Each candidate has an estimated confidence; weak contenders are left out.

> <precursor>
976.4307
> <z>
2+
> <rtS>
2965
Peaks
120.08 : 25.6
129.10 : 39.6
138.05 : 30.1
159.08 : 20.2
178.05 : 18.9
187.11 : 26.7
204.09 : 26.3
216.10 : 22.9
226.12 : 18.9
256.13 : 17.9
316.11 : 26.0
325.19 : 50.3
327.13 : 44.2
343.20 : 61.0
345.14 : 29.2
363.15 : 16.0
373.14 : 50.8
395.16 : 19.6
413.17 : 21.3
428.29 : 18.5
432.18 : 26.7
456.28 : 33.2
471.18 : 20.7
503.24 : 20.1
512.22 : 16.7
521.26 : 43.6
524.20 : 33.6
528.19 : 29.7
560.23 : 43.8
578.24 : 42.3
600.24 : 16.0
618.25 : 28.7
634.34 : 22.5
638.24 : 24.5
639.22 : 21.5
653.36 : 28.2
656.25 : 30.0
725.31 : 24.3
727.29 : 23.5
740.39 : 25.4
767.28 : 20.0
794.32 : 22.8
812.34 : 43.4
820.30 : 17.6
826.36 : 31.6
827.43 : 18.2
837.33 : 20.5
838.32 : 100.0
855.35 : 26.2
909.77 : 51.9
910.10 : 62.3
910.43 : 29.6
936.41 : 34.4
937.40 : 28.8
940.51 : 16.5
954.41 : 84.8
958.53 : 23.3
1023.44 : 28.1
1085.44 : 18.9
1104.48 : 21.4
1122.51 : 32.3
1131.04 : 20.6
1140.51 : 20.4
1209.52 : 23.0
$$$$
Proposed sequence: QPGEEDQAVSVSFGGTEGSA
Chance of being right: 90%
Also possible: none in contention
Matched intensity: 51%; Cleavages seen: 8 of 19; Protein match: Defensin, alpha, 42 (Defa42, D3YX03); Position in protein: 34-53; Order not fixed by the main ion series: Q1-P2, G3-D6, Q7-A8, S10-V11, G14-T16, E17-A20
Fragment ions: 838.32 = b8-NH3; 954.41 = b9; 373.14 = int EDQ; 560.23 = y7-H2O; 812.34 = y9; 578.24 = y7; 936.41 = b9-H2O; 524.20 = b5-NH3; 1122.51 = b11-H2O; 656.25 = b6; 528.19 = int PGEED; 345.14 = y4-H2O; 937.40 = b9-NH3; 1023.44 = b10-H2O; 187.11 = int VS; 855.35 = b8; 316.11 = int GEE; 120.08 = immonium F; 638.24 = b6-H2O; 725.31 = y8; 1209.52 = b12-H2O; 216.10 = y3-H2O; 794.32 = y9-H2O; 639.22 = b6-NH3; 837.33 = b8-H2O; 1140.51 = b11; 159.08 = y2-H2O; 767.28 = b7-NH3; 395.16 = b4-NH3; 226.12 = b2; 363.15 = y4

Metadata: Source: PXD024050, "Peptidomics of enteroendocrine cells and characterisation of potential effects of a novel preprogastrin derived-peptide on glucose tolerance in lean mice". The specimen is from Mus musculus. The experiment did not involve protease digestion of the sample. Spectrometer: Q Exactive.